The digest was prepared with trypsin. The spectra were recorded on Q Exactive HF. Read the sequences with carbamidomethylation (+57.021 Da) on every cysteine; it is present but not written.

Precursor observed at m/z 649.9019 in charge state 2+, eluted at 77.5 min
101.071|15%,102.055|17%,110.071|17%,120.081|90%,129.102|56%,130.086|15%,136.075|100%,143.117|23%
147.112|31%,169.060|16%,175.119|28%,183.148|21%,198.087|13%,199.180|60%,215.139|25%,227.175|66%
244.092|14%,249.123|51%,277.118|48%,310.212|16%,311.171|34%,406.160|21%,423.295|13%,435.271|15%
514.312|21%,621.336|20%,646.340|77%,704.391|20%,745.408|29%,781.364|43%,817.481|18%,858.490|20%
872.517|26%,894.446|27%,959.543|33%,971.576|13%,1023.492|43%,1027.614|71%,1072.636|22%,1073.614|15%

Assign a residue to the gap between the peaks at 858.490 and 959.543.
The spacing comes out at 101.053. That corresponds to threonine (T), residue mass 101.048.

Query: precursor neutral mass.
The neutral mass is 1297.789 Da, from (m/z − 1.00728) × 2.

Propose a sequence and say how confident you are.
LLLTLVPTSDVK
Certainty: firm
Could also be: none close

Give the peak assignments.
mz,ion
129.102,y1-H2O
130.086,y1-NH3
147.112,y1
199.180,a2
227.175,b2
310.212,LVP internal
423.295,b4-H2O
646.340,y6
745.408,y7
858.490,y8
959.543,y9
1072.636,y10

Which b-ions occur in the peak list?
b2.

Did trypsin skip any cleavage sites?
Missed cleavages: none.

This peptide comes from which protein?
Carboxylic ester hydrolase (100120396, A0A7M7Q1B4), residues 305 to 316.

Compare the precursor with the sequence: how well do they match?
The error is +2.7 ppm, given a calculated m/z of 649.9001.